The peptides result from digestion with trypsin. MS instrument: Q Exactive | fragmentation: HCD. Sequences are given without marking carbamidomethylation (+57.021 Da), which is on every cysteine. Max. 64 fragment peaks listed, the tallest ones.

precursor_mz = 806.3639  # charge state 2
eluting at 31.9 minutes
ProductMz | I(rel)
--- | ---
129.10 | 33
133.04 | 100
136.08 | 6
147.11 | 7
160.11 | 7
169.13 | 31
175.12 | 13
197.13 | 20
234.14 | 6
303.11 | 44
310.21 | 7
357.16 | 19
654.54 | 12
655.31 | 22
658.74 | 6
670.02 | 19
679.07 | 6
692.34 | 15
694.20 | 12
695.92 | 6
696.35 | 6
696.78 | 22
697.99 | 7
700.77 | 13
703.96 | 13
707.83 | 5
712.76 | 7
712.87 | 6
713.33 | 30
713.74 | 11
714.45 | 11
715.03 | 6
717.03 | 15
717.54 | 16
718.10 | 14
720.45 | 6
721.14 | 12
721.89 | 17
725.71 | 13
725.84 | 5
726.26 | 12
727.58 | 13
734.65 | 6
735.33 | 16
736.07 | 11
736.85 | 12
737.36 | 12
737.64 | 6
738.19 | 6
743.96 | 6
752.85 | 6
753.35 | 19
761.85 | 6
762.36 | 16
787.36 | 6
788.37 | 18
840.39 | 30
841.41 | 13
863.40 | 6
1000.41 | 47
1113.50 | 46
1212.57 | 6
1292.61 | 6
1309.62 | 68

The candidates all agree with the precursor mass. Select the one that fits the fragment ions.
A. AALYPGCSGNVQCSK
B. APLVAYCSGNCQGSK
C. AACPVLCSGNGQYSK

Final answer: C, AACPVLCSGNGQYSK. Totals of matched b and y ions: 3 for A, 2 for B and 11 for C.

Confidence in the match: highly likely
Interpreted peaks:
147.11 y1
234.14 y2
753.35 y7
840.39 y8
1000.41 y9
1113.50 y10
1212.57 y11
1309.62 y12
655.31 y12(2+)
735.33 y13(2+)
303.11 b3
129.10 y1-H2O
761.85 y14-H2O(2+)
310.21 int(PVL)
357.16 int(CPV)
133.04 imm(C(cam))
136.08 imm(Y)